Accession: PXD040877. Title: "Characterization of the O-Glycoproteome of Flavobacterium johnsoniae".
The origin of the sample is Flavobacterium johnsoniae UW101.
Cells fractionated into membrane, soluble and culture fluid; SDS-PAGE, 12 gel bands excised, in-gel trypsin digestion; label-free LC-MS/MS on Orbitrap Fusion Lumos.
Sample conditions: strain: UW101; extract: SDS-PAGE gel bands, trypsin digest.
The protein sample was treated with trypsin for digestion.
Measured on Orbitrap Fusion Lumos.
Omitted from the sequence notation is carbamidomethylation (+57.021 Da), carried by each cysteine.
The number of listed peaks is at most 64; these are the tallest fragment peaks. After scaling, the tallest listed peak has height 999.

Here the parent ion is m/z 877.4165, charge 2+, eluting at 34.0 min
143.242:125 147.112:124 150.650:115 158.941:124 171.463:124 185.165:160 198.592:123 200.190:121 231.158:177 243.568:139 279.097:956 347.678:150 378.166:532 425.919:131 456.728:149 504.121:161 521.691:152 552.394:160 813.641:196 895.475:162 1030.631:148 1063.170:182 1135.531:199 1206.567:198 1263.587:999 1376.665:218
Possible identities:
#1 YDVLGADDQEMELKK | fairly high
Modifications: none | Formula: C75H120N18O28S | Monoisotopic mass: 1752.8240 Da | Precursor mass error: -3.2 ppm | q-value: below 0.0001 | Protein match: Cytochrome c, class I (Fjoh_2538, A5FGW1) | Location: 148-162 | Protein's organism: Flavobacterium johnsoniae | Measured neutral mass: 1752.818 Da
Explained peaks:
y1: 147.112
y9: 1135.531
y10: 1206.567
y11: 1263.587
y12: 1376.665
b2: 279.097
b3: 378.166